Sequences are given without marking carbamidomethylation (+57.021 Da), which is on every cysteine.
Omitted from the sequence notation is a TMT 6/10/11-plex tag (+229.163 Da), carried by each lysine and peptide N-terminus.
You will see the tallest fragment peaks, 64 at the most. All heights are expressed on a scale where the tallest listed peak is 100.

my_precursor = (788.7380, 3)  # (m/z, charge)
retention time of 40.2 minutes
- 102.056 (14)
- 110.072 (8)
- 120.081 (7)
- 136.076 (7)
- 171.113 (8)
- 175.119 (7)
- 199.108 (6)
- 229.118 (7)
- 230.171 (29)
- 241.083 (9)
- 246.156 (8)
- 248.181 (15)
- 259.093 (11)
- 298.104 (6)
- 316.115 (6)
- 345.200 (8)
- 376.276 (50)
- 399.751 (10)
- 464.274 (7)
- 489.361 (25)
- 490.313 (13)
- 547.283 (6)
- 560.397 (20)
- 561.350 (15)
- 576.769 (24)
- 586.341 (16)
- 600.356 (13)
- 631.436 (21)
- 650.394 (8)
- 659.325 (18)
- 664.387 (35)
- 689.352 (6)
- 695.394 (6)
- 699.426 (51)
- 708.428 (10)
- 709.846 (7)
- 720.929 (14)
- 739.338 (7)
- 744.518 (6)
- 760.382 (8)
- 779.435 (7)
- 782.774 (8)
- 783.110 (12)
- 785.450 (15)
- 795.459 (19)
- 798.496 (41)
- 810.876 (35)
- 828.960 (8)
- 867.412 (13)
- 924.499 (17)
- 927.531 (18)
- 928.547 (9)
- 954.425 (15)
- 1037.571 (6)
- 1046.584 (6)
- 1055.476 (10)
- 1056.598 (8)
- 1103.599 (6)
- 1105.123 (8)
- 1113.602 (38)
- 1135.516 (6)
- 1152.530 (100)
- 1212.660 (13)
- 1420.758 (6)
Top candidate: AVEGLVEEGVPTSQNYSEAR
Probability: 0.99
PTMs: only the fixed ones | Calculated monoisotopic mass: 2363.1808 Da | Backbone bonds with an ion: 11 of 19 | Neutral mass: 2363.192 Da | Order not fixed by the main ion series: A1-G4, E8-G9, S13-Q14, N15-E18
Peaks accounted for:
175.119 y1+ +R
246.156 y2+ +A
739.338 y6+
954.425 y8+ +SQ
1055.476 y9+ +T
1152.530 y10+ +P
576.769 y10++
586.341 b4+
699.426 b5+ +L
798.496 b6+ +V
927.531 b7+ +E
1113.602 b9+ +EG
1212.660 b10+ +V
1135.516 y10-NH3+
298.104 internal EEG-H2O
316.115 internal EEG
102.056 imm(E)
136.076 imm(Y)
230.171 intact tag

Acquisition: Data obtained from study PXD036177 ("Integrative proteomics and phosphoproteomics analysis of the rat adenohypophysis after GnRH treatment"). Sample from Rattus norvegicus. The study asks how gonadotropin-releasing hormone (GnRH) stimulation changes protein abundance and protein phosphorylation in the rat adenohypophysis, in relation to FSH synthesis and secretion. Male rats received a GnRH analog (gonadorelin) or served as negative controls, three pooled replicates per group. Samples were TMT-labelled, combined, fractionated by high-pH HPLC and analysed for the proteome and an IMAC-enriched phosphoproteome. The proteins underwent trypsin digestion. Instrument: Q Exactive HF (fragmentation by HCD).